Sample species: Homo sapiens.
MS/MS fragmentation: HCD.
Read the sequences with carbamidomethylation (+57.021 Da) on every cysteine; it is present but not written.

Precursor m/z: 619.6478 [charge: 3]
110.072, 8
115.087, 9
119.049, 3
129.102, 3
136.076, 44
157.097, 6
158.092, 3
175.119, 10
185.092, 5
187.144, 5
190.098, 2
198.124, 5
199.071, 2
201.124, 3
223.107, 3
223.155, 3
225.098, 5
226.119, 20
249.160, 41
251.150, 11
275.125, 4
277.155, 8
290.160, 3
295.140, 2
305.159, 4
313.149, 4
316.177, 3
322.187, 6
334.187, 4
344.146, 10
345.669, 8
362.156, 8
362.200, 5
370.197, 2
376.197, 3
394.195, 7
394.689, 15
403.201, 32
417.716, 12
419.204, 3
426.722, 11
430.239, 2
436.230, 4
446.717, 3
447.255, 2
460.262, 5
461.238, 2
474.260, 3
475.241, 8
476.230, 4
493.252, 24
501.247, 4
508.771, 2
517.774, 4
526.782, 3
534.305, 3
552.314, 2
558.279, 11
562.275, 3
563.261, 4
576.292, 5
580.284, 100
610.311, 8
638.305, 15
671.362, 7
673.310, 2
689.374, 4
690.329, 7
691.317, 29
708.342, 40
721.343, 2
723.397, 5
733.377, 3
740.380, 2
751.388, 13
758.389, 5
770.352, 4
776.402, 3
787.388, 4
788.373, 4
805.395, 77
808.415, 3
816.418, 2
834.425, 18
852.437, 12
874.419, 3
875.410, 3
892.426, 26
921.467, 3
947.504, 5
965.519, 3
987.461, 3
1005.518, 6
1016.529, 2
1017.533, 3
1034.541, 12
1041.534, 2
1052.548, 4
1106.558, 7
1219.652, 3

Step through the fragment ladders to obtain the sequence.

The uncharged mass of the precursor at m/z 619.6478 (3+) is 1855.922 Da.

y ions, from the C-terminus, starting at water plus a proton (19.018):
y1 175.119: +156.101 = R
y2 322.187: +147.068 = F
y3 436.230: +114.043 = N
y4 493.252: +57.022 = G
y5 580.284: +87.032 = S
y6 708.342: +128.058 = Q
y7 805.395: +97.053 = P
y8 892.426: +87.031 = S
y9 1005.518: +113.092 = L/I
y10 1106.558: +101.040 = T
y11 1219.652: +113.094 = L/I
How far from the last y ion to MH+? 637.28 = a gap, left open

b ions in order from the N-terminus, measured from a proton (1.007):
b2 277.155: +276.148 = possibly L/I + Y (order not shown)
b4 501.247: +224.092 = possibly H + S (order not shown)
b5 638.305: +137.058 = H
b6 751.388: +113.083 = L/I
b7 852.437: +101.049 = T
b8 965.519: +113.082 = L/I
b9 1052.548: +87.029 = S

Partial sequence: (276.148 Da)(224.092 Da)HLTLSPQSGNFR. L = Leu or Ile.

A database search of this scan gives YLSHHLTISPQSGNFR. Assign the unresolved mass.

Gap 276.148 -> YL (276.147)
Gap 224.092 -> SH (224.091)
Peptide mass: 1855.933 Da (calculated).

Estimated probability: 99%
Annotated peaks: y1 +R (175.119) | y2 +F (322.187) | y3 +N (436.230) | y4 +G (493.252) | y5 +S (580.284) | y6 +Q (708.342) | y7 +P (805.395) | y7^2 (403.201) | y8 +S (892.426) | y8^2 (446.717) | y9 +I (1005.518) | y10 +T (1106.558) | y11 +L (1219.652) | b2 +YL (277.155) | b4 +SH (501.247) | b5 +H (638.305) | b6 +L (751.388) | b6^2 (376.197) | b7 +T (852.437) | b7^2 (426.722) | b8 +I (965.519) | b9 +S (1052.548) | b9^2 (526.782) | y1-17 (158.092) | y2-17 (305.159) | y3-17 (419.204) | y4-18 (475.241) | y4-17 (476.230) | y5-18 (562.275) | y5-17 (563.261) | y6-18 (690.329) | y6-17 (691.317) | y6-18^2 (345.669) | y7-18 (787.388) | y7-17 (788.373) | y7-18^2 (394.195) | y7-17^2 (394.689) | y8-18 (874.419) | b6-18 (733.377) | b7-18 (834.425) | b7-18^2 (417.716) | b8-18 (947.504) | b8-18^2 (474.260) | b9-18 (1034.541) | b9-18^2 (517.774) | a2 (249.160) | a5 (610.311) | a6 (723.397) | internal SP-28 (157.097) | internal SP (185.092) | internal PQ-28 (198.124) | internal LS (201.124) | internal HL-28 (223.155) | internal SH (225.098) | internal PQ (226.119) | internal HL (251.150) | internal HH (275.125) | internal SPQ-18 (295.140) | internal SPQ (313.149) | internal SHH-18 (344.146) | internal SHH (362.156) | Imm-H (110.072) | Imm-Y (136.076)